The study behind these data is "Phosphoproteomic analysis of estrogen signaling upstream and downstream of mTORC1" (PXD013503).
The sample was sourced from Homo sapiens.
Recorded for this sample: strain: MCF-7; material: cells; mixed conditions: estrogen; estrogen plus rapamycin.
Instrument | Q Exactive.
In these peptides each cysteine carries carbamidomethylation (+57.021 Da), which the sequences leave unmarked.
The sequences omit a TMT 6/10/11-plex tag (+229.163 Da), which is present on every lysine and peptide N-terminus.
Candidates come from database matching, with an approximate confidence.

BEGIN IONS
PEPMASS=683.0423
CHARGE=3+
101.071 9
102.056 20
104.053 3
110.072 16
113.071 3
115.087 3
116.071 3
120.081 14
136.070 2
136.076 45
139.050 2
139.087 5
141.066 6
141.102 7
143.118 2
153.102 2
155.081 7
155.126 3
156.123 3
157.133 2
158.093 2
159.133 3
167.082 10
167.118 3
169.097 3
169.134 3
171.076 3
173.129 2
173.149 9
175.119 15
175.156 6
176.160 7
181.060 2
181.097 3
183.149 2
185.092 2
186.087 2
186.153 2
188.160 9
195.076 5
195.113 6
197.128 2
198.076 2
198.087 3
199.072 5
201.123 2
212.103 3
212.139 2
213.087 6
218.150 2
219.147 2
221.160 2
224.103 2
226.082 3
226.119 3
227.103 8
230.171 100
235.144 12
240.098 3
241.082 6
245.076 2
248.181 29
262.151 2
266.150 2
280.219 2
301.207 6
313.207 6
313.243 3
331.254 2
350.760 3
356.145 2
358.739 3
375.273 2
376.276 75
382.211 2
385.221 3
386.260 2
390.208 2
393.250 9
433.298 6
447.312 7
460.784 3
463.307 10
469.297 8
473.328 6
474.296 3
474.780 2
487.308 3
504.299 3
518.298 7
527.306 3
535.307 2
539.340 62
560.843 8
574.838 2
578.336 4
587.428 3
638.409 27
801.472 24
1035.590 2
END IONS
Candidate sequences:
* KES(+79.97)YSIYVYK (confidence 0.95)
Elemental formula: C85[13C]12H151N15[15N]3O27P; Calculated mass: 2046.1047 Da; Precursor mass error: +0.2 ppm; Measured neutral mass: 2046.105 Da
Fragment ions: 102.056: Imm-E, 136.076: Imm-Y, 230.171: intact tag, 358.739: b2^2, 376.276: y1, 393.250: b3-98^2, 474.780: b4-98^2, 518.298: b5-98^2, 539.340: y2, 574.838: b6-98^2, 587.428: b1, 638.409: y3, 801.472: y4, 1035.590: b5-98